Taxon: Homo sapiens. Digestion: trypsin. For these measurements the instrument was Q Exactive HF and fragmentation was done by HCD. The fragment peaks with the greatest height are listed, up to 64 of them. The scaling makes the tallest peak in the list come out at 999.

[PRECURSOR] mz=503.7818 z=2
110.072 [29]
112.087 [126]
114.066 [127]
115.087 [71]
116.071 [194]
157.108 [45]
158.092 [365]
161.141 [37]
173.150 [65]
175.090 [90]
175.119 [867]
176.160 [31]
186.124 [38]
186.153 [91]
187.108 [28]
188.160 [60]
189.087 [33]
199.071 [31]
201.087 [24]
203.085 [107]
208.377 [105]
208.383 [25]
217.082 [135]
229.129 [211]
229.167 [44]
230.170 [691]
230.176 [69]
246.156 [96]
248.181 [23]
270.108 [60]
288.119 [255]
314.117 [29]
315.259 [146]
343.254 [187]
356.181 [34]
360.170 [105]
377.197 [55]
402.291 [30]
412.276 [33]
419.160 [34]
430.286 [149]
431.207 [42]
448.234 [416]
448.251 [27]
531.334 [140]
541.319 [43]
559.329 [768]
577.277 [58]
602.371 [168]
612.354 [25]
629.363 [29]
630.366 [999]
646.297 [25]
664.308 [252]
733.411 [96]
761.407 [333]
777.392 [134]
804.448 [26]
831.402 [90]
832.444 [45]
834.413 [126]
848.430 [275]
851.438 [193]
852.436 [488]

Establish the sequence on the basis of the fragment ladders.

Precursor m/z = 503.7818, charge = 2+, neutral mass = 1005.549 Da.

y ions read from the C-terminal end; the starting point is water plus a proton (19.018):
y1 175.119: +156.101 = R
y2 246.156: +71.037 = A
y3 377.197: +131.041 = M
y4 448.234: +71.037 = A
y5 577.277: +129.043 = E
y6 664.308: +87.031 = S
What remains between the final y ion and the whole peptide (MH+)? 342.25 = L/I with the terminal +229.16

b series, reading in from the N-terminus, initial value a proton (1.007):
b1 343.254: +342.247 = L/I with the terminal +229.16
b2 430.286: +87.032 = S
b3 559.329: +129.043 = E
b4 630.366: +71.037 = A
b5 761.407: +131.041 = M
b6 832.444: +71.037 = A
From the final b ion to the full peptide (MH+, water subtracted): 156.10 = R

Peptide matched to the spectrum: (tmt)-LSEAMAR, computed mass 1005.548 Da. The steps do not tell L from I, so the letters chosen there are not shown by the ladders.

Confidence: secure
Matched peaks: b(4) 630.366 | y(1) 175.119 | b(3) 559.329 | cleaved tag 230.170 | y(4) 448.234 | y(1)-NH3 158.092 | b(5) 761.407 | int SEA 288.119 | y(6) 664.308 | y(2)-NH3 229.129 | b(1) 343.254 | a(4) 602.371 | b(2) 430.286 | a(1) 315.259 | a(3) 531.334 | int SE 217.082 | R-NH3 immonium 112.087 | int AM 203.085 | y(3)-NH3 360.170 | a(5) 733.411 | y(2) 246.156 | int AM-CO 175.090 | int SEA-H2O 270.108 | y(5) 577.277 | y(3) 377.197 | y(1)-H2O 157.108 | b(6) 832.444 | b(3)-H2O 541.319 | y(4)-NH3 431.207 | int SEAM 419.160 | int SE-CO 189.087 | b(2)-H2O 412.276 | int SE-H2O 199.071 | a(2) 402.291 | a(6) 804.448 | b(4)-H2O 612.354 | y(6)-H2O 646.297 | int EA 201.087